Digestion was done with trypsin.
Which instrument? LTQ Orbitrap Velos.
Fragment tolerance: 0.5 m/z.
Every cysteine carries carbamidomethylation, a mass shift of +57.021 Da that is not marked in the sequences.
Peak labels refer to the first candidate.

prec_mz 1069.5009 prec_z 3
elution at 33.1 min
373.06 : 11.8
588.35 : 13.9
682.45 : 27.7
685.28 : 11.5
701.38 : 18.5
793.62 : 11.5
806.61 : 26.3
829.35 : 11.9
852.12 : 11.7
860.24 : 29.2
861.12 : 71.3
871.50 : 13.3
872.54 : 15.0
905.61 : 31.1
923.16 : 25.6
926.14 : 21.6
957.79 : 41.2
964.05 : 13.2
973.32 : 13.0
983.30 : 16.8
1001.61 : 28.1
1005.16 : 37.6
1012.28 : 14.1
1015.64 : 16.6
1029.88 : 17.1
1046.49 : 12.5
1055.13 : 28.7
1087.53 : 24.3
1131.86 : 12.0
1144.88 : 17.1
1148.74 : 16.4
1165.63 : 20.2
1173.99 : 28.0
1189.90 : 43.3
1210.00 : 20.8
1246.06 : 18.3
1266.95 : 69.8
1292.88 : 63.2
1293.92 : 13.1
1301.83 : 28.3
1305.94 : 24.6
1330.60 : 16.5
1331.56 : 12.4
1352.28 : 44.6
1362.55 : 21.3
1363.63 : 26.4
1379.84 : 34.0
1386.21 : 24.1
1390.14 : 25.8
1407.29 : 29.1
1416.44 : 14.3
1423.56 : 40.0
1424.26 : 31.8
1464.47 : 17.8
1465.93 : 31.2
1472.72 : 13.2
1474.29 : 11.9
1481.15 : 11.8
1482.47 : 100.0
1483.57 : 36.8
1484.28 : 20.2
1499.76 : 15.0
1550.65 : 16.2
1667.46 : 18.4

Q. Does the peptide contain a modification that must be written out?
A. No reportable modification.

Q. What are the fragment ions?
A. b26²⁺ at 1482.47, b21²⁺ at 1189.90, y25²⁺ at 1423.56, y16-H2O²⁺ at 905.61, y9 at 1001.61, y20²⁺ at 1173.99, b24²⁺ at 1390.14, b16²⁺ at 923.16, b10-NH3 at 1087.53, y24³⁺ at 926.14, b12-NH3 or y12 at 1362.55, y6 at 701.38, y26-H2O²⁺ at 1464.47, b18²⁺ or y27-H2O³⁺ at 1029.88, y23²⁺ at 1330.60, y10 at 1148.74, y13 at 1499.76, y5 at 588.35, b17²⁺ or b9-NH3 at 973.32, y7 at 829.35, b21³⁺ at 793.62

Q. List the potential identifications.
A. TCVADENAENCDKSIHTLFGDKLCAIPK, probability 99%